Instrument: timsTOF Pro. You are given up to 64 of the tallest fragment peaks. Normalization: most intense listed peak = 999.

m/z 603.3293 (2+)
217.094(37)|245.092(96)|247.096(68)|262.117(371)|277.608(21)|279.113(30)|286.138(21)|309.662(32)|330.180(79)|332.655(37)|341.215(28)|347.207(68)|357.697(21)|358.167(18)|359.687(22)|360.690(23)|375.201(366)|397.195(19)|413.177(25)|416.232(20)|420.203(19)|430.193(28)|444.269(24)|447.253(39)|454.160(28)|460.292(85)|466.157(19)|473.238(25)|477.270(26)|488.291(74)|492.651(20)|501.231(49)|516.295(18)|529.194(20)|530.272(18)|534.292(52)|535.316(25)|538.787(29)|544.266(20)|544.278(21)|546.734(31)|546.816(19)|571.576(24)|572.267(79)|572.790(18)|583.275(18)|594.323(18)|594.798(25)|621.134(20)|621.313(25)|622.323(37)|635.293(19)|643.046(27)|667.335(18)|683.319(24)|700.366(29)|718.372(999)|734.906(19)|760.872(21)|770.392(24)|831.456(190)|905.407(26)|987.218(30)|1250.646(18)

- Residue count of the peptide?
  Number of residues: 12.

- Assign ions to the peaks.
  y5 (447.253) | y6 +S (534.292) | y7 +S (621.313) | y8 +P (718.372) | y8^2 (359.687) | y9 +I (831.456) | y9^2 (416.232) | b2 +FN (262.117) | b3 +I (375.201) | b4 +I (488.291) | y8-18 (700.366) | b2-17 (245.092) | a3 (347.207) | a4 (460.292) | prec-18^2 (594.323) | int. NII (341.215) | int. PSSTG (430.193) | int. PSSTGA (501.231)

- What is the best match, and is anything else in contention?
  FNIIPSSTGAAK (0.99)

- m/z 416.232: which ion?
  Assignment for m/z 416.232: y9^2, i.e. the last 9 residues (IPSSTGAAK), charge 2+.

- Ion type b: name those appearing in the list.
  b2, b3 and b4.

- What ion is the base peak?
  The identity of the m/z 718.372 peak is y8: the last 8 residues (PSSTGAAK), charge 1+.

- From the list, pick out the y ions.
  y5, y6, y7, y8 and y9.